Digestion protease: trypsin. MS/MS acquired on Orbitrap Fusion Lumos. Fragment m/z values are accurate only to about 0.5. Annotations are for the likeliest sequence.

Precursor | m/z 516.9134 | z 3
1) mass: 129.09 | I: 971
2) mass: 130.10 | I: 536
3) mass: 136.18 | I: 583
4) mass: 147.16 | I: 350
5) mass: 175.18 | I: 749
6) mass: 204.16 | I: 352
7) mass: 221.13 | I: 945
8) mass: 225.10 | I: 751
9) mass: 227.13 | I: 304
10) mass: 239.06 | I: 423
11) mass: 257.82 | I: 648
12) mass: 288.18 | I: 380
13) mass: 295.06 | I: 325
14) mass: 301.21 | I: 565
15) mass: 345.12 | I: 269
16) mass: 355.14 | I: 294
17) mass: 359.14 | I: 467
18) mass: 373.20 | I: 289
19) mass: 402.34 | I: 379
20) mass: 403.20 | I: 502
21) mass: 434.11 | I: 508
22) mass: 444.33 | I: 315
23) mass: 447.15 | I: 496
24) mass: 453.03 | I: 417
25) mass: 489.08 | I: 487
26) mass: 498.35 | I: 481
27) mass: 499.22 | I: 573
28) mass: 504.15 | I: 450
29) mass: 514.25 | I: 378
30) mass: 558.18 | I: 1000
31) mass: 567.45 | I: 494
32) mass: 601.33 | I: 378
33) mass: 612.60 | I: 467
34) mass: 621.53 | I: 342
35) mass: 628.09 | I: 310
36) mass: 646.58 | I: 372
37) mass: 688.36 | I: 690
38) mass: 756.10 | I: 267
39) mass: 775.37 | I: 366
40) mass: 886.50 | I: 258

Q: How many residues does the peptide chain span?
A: 14 residues in total.

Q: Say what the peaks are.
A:
m/z 129.09: a1
m/z 175.18: y1
m/z 257.82: y4(2+)
m/z 288.18: y2
m/z 345.12: a3
m/z 355.14: b3-H2O
m/z 373.20: b3
m/z 444.33: b4
m/z 514.25: y4
m/z 558.18: b5
m/z 601.33: y5
m/z 646.58: y12(2+)
m/z 688.36: y6
m/z 775.37: y7

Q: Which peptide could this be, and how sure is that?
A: RTDANESSSSPEIR (prob. 0.99)

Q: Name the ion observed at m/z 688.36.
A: At m/z 688.36: y6, corresponding to the last 6 residues (SSPEIR), charge 1+.